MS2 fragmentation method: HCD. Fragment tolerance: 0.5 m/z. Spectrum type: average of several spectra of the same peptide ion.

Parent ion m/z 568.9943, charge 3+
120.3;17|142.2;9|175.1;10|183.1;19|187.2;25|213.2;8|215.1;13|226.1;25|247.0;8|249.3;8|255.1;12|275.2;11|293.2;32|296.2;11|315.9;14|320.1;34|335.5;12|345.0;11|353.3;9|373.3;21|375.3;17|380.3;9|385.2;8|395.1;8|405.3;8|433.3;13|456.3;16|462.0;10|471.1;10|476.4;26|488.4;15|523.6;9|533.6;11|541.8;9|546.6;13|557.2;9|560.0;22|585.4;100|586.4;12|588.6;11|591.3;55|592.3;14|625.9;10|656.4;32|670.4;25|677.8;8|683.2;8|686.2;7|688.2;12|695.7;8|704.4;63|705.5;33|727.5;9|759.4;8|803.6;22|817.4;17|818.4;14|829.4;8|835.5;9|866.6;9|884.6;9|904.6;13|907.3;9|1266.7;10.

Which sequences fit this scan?
1. LTPQFTLTFAPIVTR, 99%

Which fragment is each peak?
585.4 (y5) | 293.2 (y5++) | 656.4 (y6) | 187.2 (a2) | 670.4 (b6-H2O) | 560.0 (y10++) | 803.6 (y7) | 375.3 (y3) | 488.4 (y4) | 904.6 (y8) | 215.1 (b2) | 586.4 (y5 isotope) | 175.1 (y1)

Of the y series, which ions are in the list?
y1, y3, y4, y5, y6, y7, y8 and y10.

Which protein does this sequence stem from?
Membrane-associated protein UidC (uidC, Q47706), residues 337 to 351.